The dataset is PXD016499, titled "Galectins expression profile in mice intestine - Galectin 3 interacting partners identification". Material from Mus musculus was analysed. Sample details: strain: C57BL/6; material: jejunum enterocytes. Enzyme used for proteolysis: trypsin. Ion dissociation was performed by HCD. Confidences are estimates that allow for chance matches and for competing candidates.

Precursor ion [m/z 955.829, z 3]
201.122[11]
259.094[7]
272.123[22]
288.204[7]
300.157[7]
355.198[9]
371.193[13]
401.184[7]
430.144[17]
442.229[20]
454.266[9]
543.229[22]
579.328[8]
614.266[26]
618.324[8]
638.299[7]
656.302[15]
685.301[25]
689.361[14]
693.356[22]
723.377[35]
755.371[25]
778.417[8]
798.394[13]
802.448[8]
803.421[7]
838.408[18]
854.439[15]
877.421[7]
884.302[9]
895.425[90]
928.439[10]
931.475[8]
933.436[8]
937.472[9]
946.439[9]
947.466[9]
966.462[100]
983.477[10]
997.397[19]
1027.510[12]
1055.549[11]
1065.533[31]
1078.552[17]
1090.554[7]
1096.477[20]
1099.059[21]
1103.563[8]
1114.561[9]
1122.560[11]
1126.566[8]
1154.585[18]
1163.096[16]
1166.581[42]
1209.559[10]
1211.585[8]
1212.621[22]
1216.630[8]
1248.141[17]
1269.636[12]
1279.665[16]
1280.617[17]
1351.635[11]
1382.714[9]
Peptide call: AAEVAVQSGATFITHLFNAMLPFHHR (90%)
PTMs: none
Molecular formula: C131H197N37O34S
Monoisotopic mass: 2864.4544 Da
Share of listed intensity explained: 25%
Backbone bonds with an ion: 11 of 25
Taxon: Mus musculus
Precursor neutral mass: 2864.465 Da
Fragment matches: [(272.12, "b(3)"), (300.16, "int(AEV)"), (371.19, "b(4)"), (442.23, "b(5)"), (693.36, "y(5)"), (937.47, "y(7)"), (1055.55, "y(18)++"), (1078.55, "b(21)-NH3++"), (1090.55, "y(19)-NH3++"), (1099.06, "y(19)++"), (1114.56, "b(12)-H2O"), (1122.56, "y(9)"), (1154.59, "y(20)-NH3++"), (1163.10, "y(20)++"), (1212.62, "y(21)++"), (1248.14, "y(22)++"), (1269.64, "y(10)"), (1382.71, "y(11)")]